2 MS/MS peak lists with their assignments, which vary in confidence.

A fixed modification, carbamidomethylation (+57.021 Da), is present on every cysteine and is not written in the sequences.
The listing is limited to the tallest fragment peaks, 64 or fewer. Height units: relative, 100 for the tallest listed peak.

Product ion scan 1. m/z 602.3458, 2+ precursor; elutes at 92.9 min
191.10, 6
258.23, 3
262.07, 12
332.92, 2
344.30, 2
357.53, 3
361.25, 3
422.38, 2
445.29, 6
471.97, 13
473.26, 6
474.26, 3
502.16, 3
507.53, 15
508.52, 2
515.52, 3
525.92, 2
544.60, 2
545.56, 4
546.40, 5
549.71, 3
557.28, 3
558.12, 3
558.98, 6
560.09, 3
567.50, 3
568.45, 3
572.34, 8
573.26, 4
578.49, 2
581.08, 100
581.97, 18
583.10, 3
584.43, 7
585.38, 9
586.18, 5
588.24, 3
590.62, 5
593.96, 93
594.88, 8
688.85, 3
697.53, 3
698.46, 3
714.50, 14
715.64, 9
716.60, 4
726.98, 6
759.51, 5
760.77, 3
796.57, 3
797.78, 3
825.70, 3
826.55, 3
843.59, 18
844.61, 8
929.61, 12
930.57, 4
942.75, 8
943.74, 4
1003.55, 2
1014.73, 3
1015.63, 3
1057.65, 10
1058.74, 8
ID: [Carbamyl]-FAVEIRGLQK
Assignment confidence: likely
Precursor neutral mass: 1202.677 Da
Annotated peaks: y7 843.59, y9++ 507.53, y6 714.50, y8++ 471.97, b2 262.07, b8 929.61, b9 1057.65, b5-H2O 585.38, y7 M+1 844.61, b9 M+1 1058.74, y5-NH3 584.43, y4 445.29, b1 191.10, b5-H2O M+1 586.18, b6 759.51, b8 M+1 930.57, b3 361.25, y2-NH3 258.23, y6-NH3 697.53, y7-NH3 826.55

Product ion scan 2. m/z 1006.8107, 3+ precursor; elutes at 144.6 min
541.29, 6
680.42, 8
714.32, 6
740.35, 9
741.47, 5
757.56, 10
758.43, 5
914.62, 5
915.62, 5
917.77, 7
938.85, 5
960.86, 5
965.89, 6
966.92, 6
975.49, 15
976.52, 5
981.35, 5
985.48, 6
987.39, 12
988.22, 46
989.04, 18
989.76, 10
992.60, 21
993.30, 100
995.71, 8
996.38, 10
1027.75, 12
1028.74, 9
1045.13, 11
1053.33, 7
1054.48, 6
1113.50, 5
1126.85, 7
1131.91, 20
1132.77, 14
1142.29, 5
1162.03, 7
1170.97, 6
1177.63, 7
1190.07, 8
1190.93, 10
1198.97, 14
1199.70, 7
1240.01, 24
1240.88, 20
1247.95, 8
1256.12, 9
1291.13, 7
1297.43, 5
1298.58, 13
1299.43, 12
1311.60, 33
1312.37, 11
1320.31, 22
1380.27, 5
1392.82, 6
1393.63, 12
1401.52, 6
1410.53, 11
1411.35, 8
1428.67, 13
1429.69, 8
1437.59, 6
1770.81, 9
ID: [Carbamyl]-RPEDTDMVIFRENTEDIYAGIEYAK
Assignment confidence: likely
Precursor neutral mass: 3017.410 Da
Annotated peaks: y21++ 1240.01, y19++ 1131.91, b20++ 1198.97, y9 1027.75, b8 987.39, y24++ 1410.53, b6 757.56, y9 M+1 1028.74, b6-NH3 740.35, b10 1247.95, y6 680.42, b17++ 1053.33, b4 541.29, b6-NH3 M+1 741.47, b6 M+1 758.43, y22++ 1297.43, y8 914.62

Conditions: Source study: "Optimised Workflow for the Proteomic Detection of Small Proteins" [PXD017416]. The sample originates from Bacillus subtilis subsp. subtilis str. 168. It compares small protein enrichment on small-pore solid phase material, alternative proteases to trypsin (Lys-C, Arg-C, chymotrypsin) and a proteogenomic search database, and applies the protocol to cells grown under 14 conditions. Sample details: strain: 168 trp+; material: cells; extract: Lys-C digest; method: LTQ Orbitrap Elite, CID. The enzyme used for digestion was trypsin. Fragmentation: CID. Fragment m/z values are accurate only to about 0.5.